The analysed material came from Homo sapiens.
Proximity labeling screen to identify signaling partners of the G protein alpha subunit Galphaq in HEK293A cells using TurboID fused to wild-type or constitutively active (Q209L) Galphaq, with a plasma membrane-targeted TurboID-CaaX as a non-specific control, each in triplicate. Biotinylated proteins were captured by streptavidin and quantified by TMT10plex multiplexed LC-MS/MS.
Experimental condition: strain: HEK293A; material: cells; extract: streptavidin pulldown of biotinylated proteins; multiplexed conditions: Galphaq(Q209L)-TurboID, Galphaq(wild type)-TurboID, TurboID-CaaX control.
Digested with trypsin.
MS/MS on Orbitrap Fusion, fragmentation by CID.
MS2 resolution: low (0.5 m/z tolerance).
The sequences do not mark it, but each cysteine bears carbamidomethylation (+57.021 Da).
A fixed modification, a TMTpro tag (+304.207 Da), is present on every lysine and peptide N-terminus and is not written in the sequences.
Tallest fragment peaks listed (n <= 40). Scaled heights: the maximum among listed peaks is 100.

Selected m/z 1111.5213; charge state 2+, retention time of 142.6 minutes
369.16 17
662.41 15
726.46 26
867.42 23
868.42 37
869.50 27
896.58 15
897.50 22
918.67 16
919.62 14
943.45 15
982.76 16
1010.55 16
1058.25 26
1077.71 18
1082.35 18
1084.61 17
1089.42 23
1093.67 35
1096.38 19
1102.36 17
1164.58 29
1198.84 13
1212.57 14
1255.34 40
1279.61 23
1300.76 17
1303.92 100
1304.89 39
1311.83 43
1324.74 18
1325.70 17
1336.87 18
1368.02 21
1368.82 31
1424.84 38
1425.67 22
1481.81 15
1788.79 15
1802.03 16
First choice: ESGYSDDEIMELWSTR - highly likely
PTMs: only the fixed ones
Calculated monoisotopic mass: 2221.0170 Da
Share of listed intensity explained: 18%
Bond coverage: 6 of 15
Species: Homo sapiens
Order not shown by the fragments: S2-Y4, S5-D6, E8-I9, M10-E11, L12-R16
Fragment annotation:
m/z 662.41: y5
m/z 943.45: b6
m/z 1058.25: b7
m/z 1102.36: parent-H2O++
m/z 1164.58: y9
m/z 1279.61: y10
m/z 1300.76: b9
m/z 1481.81: y12
m/z 1788.79: y15